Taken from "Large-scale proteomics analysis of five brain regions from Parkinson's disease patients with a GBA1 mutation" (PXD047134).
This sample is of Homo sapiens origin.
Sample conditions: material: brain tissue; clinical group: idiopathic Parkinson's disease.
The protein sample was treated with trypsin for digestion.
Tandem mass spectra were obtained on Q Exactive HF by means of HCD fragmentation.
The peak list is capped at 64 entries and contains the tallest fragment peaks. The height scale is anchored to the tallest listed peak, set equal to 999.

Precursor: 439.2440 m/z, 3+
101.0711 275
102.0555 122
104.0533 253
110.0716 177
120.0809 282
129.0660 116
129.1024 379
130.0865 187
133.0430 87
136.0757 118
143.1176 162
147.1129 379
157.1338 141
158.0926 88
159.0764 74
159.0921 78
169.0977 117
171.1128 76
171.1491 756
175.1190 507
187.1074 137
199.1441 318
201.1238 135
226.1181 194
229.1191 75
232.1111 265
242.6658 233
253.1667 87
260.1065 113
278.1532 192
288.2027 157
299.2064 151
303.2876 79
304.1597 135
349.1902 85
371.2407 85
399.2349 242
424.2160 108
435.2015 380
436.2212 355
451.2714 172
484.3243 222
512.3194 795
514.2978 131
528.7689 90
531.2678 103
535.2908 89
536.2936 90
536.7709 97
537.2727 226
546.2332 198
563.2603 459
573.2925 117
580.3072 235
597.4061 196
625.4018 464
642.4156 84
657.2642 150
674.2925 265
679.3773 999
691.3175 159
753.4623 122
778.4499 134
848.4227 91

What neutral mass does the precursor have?
It comes to 1314.710 Da, via (m/z − 1.00728) × 3.

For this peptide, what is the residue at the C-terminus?
R (arginine).

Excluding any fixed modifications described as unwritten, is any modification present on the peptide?
Nope.

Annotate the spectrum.
y1 175.1190, y2 304.1597, y3 435.2015, y4 563.2603, y5 691.3175, b3 399.2349, b4 512.3194, b5 625.4018, b6 753.4623, y1-NH3 158.0926, y4-NH3 546.2332, y5-NH3 674.2925, b2-NH3 253.1667, a3 371.2407, a4 484.3243, a5 597.4061, imm(Q) 101.0711, imm(E) 102.0555, imm(M) 104.0533

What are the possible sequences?
1) IRELLQQMER	99%

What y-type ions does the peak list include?
y1, y2, y3, y4 and y5.

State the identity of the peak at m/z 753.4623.
The peak at m/z 753.4623 is assigned to b6, which represents the first 6 residues (IRELLQ), charge 1+.

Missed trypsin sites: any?
1 altogether: after R2.

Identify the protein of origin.
Glutathione S-transferase LANCL1 (LANCL1, O43813), residues 40 to 49.